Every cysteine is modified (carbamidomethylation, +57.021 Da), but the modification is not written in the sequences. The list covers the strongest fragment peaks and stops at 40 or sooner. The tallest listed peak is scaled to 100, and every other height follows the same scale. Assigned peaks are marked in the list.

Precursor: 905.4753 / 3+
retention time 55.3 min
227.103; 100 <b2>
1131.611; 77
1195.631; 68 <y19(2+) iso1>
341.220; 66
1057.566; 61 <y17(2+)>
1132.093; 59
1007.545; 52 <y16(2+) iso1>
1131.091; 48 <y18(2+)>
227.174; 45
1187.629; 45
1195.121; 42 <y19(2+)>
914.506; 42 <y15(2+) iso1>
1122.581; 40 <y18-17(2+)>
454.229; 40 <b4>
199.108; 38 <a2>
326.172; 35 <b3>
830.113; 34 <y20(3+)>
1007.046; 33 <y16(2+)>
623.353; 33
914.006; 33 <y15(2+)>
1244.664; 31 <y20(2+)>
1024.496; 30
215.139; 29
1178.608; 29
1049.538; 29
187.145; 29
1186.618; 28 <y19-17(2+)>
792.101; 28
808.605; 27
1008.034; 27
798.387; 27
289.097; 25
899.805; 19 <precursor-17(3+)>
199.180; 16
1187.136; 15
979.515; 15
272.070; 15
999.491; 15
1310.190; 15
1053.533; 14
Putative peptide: PEVQFTWYINNEQVRTARPPLR
Certainty: very likely
PTMs: none | Elemental formula: C123H188N36O34 | Calculated monoisotopic mass: 2713.4089 Da | Error: -1.8 ppm | Intensity explained: 51% | Bonds covered: 6 of 21 | Termini: one end was not made by the enzyme

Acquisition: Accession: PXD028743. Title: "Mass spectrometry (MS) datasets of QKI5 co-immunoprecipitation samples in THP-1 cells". This one is from Homo sapiens. Sample details: strain: THP-1; material: nuclear lysate; treatment: IgG control immunoprecipitation. The protein sample was treated with trypsin for digestion. MS/MS on Q Exactive, fragmentation by HCD.